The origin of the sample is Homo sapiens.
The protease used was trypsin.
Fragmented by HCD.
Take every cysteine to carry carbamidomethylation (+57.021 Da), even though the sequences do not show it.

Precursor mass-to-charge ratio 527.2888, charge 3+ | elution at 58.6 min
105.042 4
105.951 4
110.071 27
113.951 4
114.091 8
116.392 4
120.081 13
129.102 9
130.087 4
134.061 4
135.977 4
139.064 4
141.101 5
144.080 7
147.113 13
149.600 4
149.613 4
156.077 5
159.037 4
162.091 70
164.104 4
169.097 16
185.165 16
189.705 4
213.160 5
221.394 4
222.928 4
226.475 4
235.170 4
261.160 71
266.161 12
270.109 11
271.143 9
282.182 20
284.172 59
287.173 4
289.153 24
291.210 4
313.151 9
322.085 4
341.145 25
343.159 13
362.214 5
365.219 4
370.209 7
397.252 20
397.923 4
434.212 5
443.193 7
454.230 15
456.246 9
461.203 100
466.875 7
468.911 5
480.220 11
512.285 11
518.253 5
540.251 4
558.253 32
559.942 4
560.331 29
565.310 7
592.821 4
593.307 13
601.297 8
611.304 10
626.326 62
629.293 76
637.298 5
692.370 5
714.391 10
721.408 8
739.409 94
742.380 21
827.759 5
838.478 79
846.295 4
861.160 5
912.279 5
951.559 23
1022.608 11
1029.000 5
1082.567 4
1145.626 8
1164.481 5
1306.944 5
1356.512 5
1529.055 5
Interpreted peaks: b4 at 461.203 | y6 at 739.409 | y7 at 838.478 | b6 at 629.293 | a2 at 261.160 | a1 at 162.091 | y5 at 626.326 | y2 at 284.172 | b5 at 558.253 | y10++ at 560.331 | imm. H at 110.071 | GDPA internal at 341.145 | b2 at 289.153 | y8 at 951.559 | b7 at 742.380 | y3 at 397.252 | PAL internal at 282.182 | PA internal at 169.097 | LV-CO internal at 185.165 | y1 at 147.113 | LND internal at 343.159 | imm. F at 120.081 | y2-H2O at 266.161 | NDIH internal at 480.220 | y4 at 512.285 | GDP internal at 270.109 | y9 at 1022.608 | y1-H2O at 129.102 | b2-H2O at 271.143 | LNDI internal at 456.246 | a6 at 601.297 | y6++ at 370.209 | b4-H2O at 443.193 | LV internal at 213.160 | PA-CO internal at 141.101 | y1-NH3 at 130.087 | b5-H2O at 540.251
First choice: [Acetyl]-FVGDPALVLNDIHK (confidence 99%)
Modifications: acetylation on the N-terminus
Precursor error: +2.5 ppm
Matched intensity: 79%
Backbone bonds with an ion: 11 of 13
Source protein: Dystroglycan 1 (DAG1, Q14118)
Location: 612-625
Species: Homo sapiens
Observed mass: 1578.845 Da
Stretches of unproven order: F1-V2, G3-D4